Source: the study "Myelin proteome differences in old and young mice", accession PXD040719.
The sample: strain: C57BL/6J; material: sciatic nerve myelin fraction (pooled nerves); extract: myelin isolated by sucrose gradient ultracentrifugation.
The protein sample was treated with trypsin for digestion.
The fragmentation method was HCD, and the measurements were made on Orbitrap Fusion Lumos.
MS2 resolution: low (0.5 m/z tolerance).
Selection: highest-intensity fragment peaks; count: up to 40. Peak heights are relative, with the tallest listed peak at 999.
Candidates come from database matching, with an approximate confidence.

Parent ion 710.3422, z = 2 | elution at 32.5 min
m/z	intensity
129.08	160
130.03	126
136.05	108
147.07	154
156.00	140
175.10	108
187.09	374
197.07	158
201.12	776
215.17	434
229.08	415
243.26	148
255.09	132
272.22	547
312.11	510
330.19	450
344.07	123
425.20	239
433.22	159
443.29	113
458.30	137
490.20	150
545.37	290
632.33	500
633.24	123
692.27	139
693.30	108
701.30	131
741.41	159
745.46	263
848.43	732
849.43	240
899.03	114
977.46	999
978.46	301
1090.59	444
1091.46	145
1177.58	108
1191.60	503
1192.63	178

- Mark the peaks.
  175.10: y1; 201.12: a2; 229.08: b2; 255.09: y2-17; 272.22: y2; 312.11: b3-18; 330.19: b3; 425.20: b4-18 or y8(2+); 443.29: b4; 458.30: y4; 545.37: y5; 632.33: y6; 633.24: y6 isotope; 701.30: prec-18(2+); 745.46: y7; 848.43: y8; 849.43: y8 isotope; 977.46: y9; 978.46: y9 isotope; 1090.59: y10; 1091.46: y10 isotope; 1191.60: y11; 1192.63: y11 isotope

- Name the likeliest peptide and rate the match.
  #1 DITLECISSGEPR	firm, 99%

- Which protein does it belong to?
  Basement membrane-specific heparan sulfate proteoglycan core protein (Hspg2, Q05793), residues 2451 to 2463.